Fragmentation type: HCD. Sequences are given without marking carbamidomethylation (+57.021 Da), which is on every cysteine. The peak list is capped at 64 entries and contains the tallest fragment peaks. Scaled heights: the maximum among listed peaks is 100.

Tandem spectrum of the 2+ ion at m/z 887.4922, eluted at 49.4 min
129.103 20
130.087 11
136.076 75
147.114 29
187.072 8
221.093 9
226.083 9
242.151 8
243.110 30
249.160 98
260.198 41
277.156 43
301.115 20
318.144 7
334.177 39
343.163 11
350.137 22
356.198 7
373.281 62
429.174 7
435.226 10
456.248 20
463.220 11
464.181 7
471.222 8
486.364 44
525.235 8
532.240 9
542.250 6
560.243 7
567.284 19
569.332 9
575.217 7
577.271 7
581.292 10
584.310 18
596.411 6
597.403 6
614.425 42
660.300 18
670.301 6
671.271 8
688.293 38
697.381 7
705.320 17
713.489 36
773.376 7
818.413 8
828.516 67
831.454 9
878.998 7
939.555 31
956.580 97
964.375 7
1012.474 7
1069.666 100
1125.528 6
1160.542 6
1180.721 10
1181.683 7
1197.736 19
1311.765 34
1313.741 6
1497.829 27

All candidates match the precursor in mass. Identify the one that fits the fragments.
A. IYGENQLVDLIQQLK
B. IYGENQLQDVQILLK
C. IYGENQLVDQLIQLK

B fits best. Matched fragment ions of the b and y series: 13 for A, 18 for B and 15 for C.

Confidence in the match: 99%
Interpreted peaks: 129.103 is y1-H2O, 130.087 is y1-NH3, 136.076 is imm Y, 147.114 is y1, 187.072 is internal GE, 221.093 is internal YG, 242.151 is internal QL, 243.110 is internal NQ, 249.160 is a2, 260.198 is y2, 277.156 is b2, 301.115 is internal GEN, 334.177 is b3, 343.163 is internal QDV, 350.137 is internal YGE, 373.281 is y3, 429.174 is internal GENQ, 435.226 is a4, 456.248 is internal LQDV, 463.220 is b4, 464.181 is internal YGEN, 471.222 is internal QDVQ, 486.364 is y4, 560.243 is b5-NH3, 577.271 is b5, 597.403 is y5-NH3, 614.425 is y5, 688.293 is b6-NH3, 705.320 is b6, 713.489 is y6, 818.413 is b7, 828.516 is y7, 939.555 is y8-NH3, 956.580 is y8, 1069.666 is y9, 1197.736 is y10, 1311.765 is y11, 1497.829 is y13